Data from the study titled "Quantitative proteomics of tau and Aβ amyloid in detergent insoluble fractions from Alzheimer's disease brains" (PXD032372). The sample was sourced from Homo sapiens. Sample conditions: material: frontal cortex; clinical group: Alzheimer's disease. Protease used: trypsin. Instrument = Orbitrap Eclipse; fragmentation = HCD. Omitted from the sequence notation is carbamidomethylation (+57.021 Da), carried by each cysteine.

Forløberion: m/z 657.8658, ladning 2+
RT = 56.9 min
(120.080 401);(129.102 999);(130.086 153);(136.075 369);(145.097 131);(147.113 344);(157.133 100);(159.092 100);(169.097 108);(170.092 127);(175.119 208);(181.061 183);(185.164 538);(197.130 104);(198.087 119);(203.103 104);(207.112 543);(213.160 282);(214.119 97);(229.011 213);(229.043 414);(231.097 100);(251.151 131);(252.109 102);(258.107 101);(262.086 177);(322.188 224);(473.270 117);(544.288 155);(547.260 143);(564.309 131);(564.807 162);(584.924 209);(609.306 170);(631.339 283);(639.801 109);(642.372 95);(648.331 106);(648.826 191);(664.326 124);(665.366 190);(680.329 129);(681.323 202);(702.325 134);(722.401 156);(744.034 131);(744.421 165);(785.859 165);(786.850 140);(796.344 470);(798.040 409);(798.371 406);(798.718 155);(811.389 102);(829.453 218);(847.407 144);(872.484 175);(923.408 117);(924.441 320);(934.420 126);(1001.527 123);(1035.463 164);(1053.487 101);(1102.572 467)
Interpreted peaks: 147.113: y1; 631.339: y5; 744.421: y6; 872.484: y7; 1001.527: y8; 1102.572: y9; 213.160: b2; 129.102: y1-H2O; 130.086: y1-NH3; 185.164: a2
Proposed sequence: VLTEQIENLQK
Conf.: confident
PTMs: none; Chemical formula: C57H99N15O20; Mass error: -1.5 ppm; Matched intensity: 26%; Bond coverage: 6 of 10; Species: Homo sapiens; Measured neutral mass: 1313.717 Da; Order not fixed by the main ion series: V1-L2, E7-Q10